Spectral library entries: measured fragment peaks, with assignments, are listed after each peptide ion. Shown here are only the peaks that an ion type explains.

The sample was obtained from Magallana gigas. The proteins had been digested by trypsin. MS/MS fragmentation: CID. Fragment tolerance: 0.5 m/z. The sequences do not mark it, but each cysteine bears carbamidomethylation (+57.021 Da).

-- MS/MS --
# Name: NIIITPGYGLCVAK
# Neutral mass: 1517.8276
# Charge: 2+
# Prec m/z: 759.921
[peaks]
1301.68	48 <b12>
1292.69	102 <y12 13C>
1291.70	180 <y12>
1179.64	200 <y11 13C>
1178.67	388 <y11>
1066.53	310 <y10 13C>
1065.55	743 <y10>
1042.67	45 <b10>
965.49	408 <y9 13C>
964.51	999 <y9>
872.55	50 <b8>
867.58	78 <y8>
810.40	85 <y7>
750.79	99 <p-H2O++>
646.55	352 <y12++>
556.45	44 <b5 13C>
555.37	297 <b5>
538.33	73 <b5-NH3>
537.33	51 <b5-H2O>
533.27	47 <y10++>
482.91	72 <y9++>
454.28	172 <b4>
341.28	268 <b3>
228.22	46 <b2>
Confidence in the match: 99%

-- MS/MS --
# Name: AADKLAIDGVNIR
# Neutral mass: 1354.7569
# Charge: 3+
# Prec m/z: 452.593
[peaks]
683.38	288 <b7>
673.36	339 <y6>
607.48	966 <y11++>
591.60	390 <b12++>
570.37	456 <b6>
558.30	298 <y5>
468.92	490 <b10-H2O++>
428.29	192 <b9++>
403.28	246 <y3 13C>
402.32	999 <y3>
399.82	468 <b8++>
393.91	154 <y7++>
342.31	205 <b7++>
337.35	319 <y6++>
Confidence in the match: 99%

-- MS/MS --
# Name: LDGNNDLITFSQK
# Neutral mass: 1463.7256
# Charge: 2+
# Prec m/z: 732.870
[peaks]
1237.65	50 <y11 13C>
1236.60	62 <y11>
1065.48	103 <y9>
952.44	49 <y8 13C>
951.48	119 <y8>
939.41	61 <b9-NH3>
856.47	56 <b8 13C>
855.38	131 <b8>
839.34	47 <b8-NH3 13C>
838.37	178 <b8-NH3>
836.45	198 <y7>
723.51	693 <y6>
706.44	94 <y6-NH3>
676.39	89 <y12++>
629.22	71 <b6>
618.67	86 <y11++>
611.31	199 <y5 13C>
610.25	999 <y5>
510.22	50 <y4 13C>
509.23	193 <y4>
497.24	46 <b5-NH3>
362.24	163 <y3>
Confidence in the match: 99%

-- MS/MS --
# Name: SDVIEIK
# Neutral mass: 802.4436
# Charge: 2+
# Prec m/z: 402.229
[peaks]
716.50	29 <y6>
657.27	54 <b6>
639.38	34 <b6-H2O>
602.38	285 <y5 13C>
601.39	999 <y5>
544.20	71 <b5>
503.28	148 <y4 13C>
502.30	638 <y4>
415.26	42 <b4>
392.90	603 <p-H2O++>
389.32	210 <y3>
302.20	294 <b3>
301.38	67 <y5++>
274.23	35 <a3>
260.24	118 <y2>
203.03	351 <b2>
175.05	124 <a2>
147.10	40 <y1>
Confidence in the match: 90%